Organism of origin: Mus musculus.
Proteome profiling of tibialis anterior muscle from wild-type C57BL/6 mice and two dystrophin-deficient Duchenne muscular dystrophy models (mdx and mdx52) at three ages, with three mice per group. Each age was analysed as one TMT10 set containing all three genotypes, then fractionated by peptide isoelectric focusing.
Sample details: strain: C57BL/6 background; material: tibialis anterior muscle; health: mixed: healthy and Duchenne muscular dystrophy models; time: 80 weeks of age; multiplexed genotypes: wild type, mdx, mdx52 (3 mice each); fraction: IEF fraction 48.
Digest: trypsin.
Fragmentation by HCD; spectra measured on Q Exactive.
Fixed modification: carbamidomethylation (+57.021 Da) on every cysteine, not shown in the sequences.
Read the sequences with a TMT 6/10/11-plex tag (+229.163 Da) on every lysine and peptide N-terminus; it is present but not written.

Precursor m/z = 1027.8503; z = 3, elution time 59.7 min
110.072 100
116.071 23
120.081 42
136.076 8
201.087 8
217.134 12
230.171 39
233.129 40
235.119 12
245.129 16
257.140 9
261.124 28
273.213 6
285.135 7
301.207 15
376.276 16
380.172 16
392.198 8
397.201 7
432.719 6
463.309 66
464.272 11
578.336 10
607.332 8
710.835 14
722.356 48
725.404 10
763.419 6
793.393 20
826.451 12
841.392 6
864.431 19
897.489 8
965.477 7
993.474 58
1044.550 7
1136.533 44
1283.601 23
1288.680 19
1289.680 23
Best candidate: AYE(me)DAAEE(me)FHPYIPFFATFDSK [fairly confident]
Mods: methylation on E3 and methylation on E8; Precursor error: +2.5 ppm; Backbone bonds with an ion: 18 of 21; Neutral mass: 3080.529 Da
Peak identities: 376.276 y1+ +K | 463.309 y2+ +S | 578.336 y3+ +D | 725.404 y4+ +F | 826.451 y5+ +T | 897.489 y6+ +A | 1044.550 y7+ +F | 1288.680 y9+ +PF | 301.207 b1+ +A | 464.272 b2+ +Y | 607.332 b3+ +E(me) | 722.356 b4+ +D | 793.393 b5+ +A | 864.431 b6+ +A | 993.474 b7+ +E | 1136.533 b8+ +E(me) | 1283.601 b9+ +F | 710.835 b10++ +H | 273.213 a1+ | 965.477 a7+ | 201.087 internal AE | 217.134 internal PF-CO | 233.129 internal PY-CO | 235.119 internal HP | 245.129 internal PF | 257.140 internal FH-CO | 261.124 internal PY | 285.135 internal FH | 392.198 internal PFF | 110.072 immonium H | 120.081 immonium F | 136.076 immonium Y | 230.171 tag ion | 1289.680 y9+ iso1